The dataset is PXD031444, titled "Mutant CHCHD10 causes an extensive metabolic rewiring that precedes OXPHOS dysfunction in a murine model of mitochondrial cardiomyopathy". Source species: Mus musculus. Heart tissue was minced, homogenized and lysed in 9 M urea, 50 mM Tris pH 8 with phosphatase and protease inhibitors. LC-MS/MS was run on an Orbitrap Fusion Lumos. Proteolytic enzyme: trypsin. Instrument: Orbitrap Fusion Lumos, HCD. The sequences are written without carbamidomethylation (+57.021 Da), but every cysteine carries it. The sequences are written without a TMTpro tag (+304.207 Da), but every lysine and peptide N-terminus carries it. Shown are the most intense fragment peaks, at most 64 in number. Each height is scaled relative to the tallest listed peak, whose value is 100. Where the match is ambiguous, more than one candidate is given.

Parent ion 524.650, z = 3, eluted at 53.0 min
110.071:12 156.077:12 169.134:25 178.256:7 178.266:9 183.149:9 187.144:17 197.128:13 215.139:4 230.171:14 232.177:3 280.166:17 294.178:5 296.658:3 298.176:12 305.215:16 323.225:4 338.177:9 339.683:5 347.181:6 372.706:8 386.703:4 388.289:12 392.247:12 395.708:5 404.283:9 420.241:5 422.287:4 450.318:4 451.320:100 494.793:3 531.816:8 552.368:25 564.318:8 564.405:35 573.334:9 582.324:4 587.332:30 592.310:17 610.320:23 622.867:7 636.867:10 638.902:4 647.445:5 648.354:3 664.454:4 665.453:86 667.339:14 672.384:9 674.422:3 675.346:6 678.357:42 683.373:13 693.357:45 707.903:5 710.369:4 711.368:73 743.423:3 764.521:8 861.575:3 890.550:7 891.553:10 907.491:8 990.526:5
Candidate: SMSTPVTLK [confident]
Mods: only the fixed ones; Molecular formula: C57[13C]14H124N12[15N]4O20S; Calculated monoisotopic mass: 1570.9250 Da
Assigned peaks: 451.320 (y1), 564.405 (y2), 665.453 (y3), 764.521 (y4), 861.575 (y5), 392.247 (b1), 610.320 (b3), 711.368 (b4), 907.491 (b6), 647.445 (y3-H2O), 422.287 (y5-H2O^2), 592.310 (b3-H2O), 693.357 (b4-H2O), 990.526 (b7-H2O), 582.324 (a3), 683.373 (a4), 169.134 (internal-PV-CO), 187.144 (internal-TL-CO), 197.128 (internal-PV), 215.139 (internal-TL), 280.166 (internal-TPV-H2O), 298.176 (internal-TPV), 305.215 (intact tag)